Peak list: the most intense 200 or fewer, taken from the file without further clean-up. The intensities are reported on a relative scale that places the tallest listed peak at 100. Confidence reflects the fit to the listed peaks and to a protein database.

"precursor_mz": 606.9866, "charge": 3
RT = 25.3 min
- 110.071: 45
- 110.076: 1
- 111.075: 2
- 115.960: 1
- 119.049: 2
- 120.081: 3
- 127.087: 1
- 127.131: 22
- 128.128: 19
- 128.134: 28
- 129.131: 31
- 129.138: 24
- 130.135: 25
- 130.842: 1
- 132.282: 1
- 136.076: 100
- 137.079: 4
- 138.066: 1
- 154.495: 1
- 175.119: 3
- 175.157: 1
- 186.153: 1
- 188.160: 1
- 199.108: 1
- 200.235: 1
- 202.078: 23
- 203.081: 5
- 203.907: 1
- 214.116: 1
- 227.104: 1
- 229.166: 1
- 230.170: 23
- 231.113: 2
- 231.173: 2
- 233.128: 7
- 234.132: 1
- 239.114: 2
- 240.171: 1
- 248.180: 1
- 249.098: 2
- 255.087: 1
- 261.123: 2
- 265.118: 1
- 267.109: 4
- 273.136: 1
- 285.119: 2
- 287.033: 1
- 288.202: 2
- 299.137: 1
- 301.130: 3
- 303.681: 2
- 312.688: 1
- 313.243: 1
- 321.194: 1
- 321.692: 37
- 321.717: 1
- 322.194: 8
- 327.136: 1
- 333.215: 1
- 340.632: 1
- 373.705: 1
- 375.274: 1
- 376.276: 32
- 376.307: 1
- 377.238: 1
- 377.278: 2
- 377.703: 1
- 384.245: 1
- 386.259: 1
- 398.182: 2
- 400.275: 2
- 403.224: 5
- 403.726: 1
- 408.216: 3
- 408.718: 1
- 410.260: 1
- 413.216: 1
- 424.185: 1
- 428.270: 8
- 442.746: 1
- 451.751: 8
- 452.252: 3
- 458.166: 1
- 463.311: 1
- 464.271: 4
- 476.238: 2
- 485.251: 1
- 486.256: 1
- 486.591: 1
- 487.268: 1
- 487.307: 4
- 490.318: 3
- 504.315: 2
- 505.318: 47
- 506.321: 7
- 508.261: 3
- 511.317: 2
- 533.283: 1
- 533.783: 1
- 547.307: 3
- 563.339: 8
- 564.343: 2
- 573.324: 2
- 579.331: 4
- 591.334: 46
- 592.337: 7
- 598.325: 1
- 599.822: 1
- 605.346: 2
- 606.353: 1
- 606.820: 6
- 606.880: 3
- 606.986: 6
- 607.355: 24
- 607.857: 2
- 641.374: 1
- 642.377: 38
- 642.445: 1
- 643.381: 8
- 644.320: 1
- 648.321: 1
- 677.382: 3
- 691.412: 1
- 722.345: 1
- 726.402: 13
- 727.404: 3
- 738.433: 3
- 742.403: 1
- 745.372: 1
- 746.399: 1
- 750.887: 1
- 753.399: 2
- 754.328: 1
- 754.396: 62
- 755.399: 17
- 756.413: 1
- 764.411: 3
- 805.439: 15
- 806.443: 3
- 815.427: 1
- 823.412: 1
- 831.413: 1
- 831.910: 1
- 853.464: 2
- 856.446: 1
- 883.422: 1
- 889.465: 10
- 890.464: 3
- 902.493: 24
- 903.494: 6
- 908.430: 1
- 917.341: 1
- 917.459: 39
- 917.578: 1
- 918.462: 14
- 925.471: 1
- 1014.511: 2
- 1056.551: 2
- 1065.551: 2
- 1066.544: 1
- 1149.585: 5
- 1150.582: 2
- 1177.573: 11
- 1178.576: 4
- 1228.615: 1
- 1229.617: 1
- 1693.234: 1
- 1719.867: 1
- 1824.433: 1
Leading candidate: [TMT6plex]-PTYYYPYHEK[TMT6plex] - high, 99%
Elemental formula: C83[13C]8H125N15[15N]2O22
Theoretical neutral mass: 1817.9394 Da
Matched intensity: 82%
Bond coverage: 8 of 9
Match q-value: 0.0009
From protein: Alkaline phosphatase family protein (EU348_02420, A0A411DI81)
Measured neutral mass: 1817.938 Da
Fragment ions: 376.276 -> y1 | 505.318 -> y2 | 642.377 -> y3 | 321.692 -> y3²⁺ | 805.439 -> y4 | 403.224 -> y4²⁺ | 902.493 -> y5 | 451.751 -> y5²⁺ | 1065.551 -> y6 | 533.283 -> y6²⁺ | 1228.615 -> y7 | 428.270 -> b2 | 591.334 -> b3 | 754.396 -> b4 | 917.459 -> b5 | 1014.511 -> b6 | 1177.573 -> b7 | 722.345 -> b9²⁺ | 487.307 -> y2-H2O | 312.688 -> y3-H2O²⁺ | 442.746 -> y5-H2O²⁺ | 410.260 -> b2-H2O | 573.324 -> b3-H2O | 400.275 -> a2 | 563.339 -> a3 | 726.402 -> a4 | 889.465 -> a5 | 1149.585 -> a7 | 606.986 -> prec³⁺ | 233.128 -> internal-YP-CO | 239.114 -> internal-HE-CO | 249.098 -> internal-HE-H2O | 261.123 -> internal-YP | 265.118 -> internal-TY | 267.109 -> internal-HE | 273.136 -> internal-YH-CO | 299.137 -> internal-YY-CO | 301.130 -> internal-YH | 327.136 -> internal-YY | 398.182 -> internal-PYH | 424.185 -> internal-YYP | 110.071 -> imm(H) | 136.076 -> imm(Y) | 230.170 -> intact tag | 127.131 -> reporter | 128.128 -> reporter | 128.134 -> reporter | 129.131 -> reporter | 129.138 -> reporter | 130.135 -> reporter | 111.075 -> imm(H) iso1 | 137.079 -> imm(Y) iso1 | 231.173 -> intact tag iso1 | 234.132 -> internal-YP-CO iso1 | 322.194 -> y3²⁺ iso1 | 377.278 -> y1 iso1 | 403.726 -> y4²⁺ iso1 | 452.252 -> y5²⁺ iso1 | 506.321 -> y2 iso1 | 533.783 -> y6²⁺ iso1 | 564.343 -> a3 iso1 | 592.337 -> b3 iso1 | 643.381 -> y3 iso1 | 727.404 -> a4 iso1 | 755.399 -> b4 iso1 | 806.443 -> y4 iso1 | 890.464 -> a5 iso1 | 903.494 -> y5 iso1 | 918.462 -> b5 iso1 | 1150.582 -> a7 iso1 | 1178.576 -> b7 iso1 | 1229.617 -> y7 iso1

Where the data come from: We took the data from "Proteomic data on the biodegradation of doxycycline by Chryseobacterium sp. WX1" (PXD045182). The biological material was derived from Chryseobacterium sp. P567. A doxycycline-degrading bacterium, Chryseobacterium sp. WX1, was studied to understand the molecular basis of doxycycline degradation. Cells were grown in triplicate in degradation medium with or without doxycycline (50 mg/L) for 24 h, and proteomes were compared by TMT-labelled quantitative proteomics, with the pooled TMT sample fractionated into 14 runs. Conditions of this sample: strain: WX1; material: cells; time: 24 h; medium: doxycycline degradation medium. Proteins were proteolysed with trypsin. These are HCD spectra acquired on Orbitrap Exploris 480.